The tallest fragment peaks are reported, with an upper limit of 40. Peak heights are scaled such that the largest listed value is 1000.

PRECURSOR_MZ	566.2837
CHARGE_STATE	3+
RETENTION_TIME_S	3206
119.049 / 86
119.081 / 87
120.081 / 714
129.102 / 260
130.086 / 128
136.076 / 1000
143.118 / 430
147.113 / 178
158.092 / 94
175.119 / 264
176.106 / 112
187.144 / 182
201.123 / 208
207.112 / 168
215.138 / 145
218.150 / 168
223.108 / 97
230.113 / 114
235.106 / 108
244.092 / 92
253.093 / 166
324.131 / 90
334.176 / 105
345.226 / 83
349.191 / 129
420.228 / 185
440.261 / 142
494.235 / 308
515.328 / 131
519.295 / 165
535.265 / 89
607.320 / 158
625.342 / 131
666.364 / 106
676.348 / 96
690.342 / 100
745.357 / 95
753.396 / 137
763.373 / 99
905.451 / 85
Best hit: (cam)-IAHDISSYSFVAMAK
Estimated probability: 0.55
Not ruled out: IAH(cam)DISSYSFVAMAK (0.15); none of these (0.30)
Fragment ions, taking the likeliest candidate: 136.076: Y immonium, 120.081: F immonium, 143.118: a1, 494.235: b4, 129.102: y1-H2O, 201.123: y2-NH3, 420.228: y4, 147.113: y1, 218.150: y2, 207.112: int(SF-CO), 253.093: int(HD), 519.295: y5, 607.320: b5, 753.396: y7, 349.191: y3, 130.086: y1-NH3, 235.106: int(SF), 666.364: y6, 334.176: int(SFV), 763.373: b7-H2O, 324.131: int(AHD)

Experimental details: Sample origin: Escherichia coli. The digest was prepared with trypsin. Recorded with HCD fragmentation (instrument: Q Exactive).